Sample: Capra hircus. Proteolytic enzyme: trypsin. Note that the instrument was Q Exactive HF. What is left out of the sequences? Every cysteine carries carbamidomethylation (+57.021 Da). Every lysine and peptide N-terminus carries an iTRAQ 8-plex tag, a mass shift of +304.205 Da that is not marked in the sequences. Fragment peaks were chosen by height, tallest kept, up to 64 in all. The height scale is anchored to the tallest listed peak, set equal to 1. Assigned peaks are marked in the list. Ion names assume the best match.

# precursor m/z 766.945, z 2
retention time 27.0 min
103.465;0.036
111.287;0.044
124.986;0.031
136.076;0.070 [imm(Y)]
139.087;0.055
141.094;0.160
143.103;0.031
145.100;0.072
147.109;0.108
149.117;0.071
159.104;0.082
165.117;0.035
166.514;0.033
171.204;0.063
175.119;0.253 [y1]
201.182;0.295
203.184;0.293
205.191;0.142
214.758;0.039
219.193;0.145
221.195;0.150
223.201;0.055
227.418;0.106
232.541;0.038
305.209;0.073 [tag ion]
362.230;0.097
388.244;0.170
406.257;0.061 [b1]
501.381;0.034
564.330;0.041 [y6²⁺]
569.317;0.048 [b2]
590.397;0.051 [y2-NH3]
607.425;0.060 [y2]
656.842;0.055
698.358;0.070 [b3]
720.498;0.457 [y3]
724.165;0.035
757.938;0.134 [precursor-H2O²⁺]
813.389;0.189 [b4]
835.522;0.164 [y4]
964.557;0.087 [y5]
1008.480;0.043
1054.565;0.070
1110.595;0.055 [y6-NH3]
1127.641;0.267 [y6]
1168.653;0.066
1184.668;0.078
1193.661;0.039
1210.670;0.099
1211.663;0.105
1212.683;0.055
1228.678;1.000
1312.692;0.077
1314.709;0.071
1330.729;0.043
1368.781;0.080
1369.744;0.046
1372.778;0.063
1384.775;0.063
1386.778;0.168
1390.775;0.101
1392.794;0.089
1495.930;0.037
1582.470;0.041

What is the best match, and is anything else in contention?
1. TYEDLKR	99%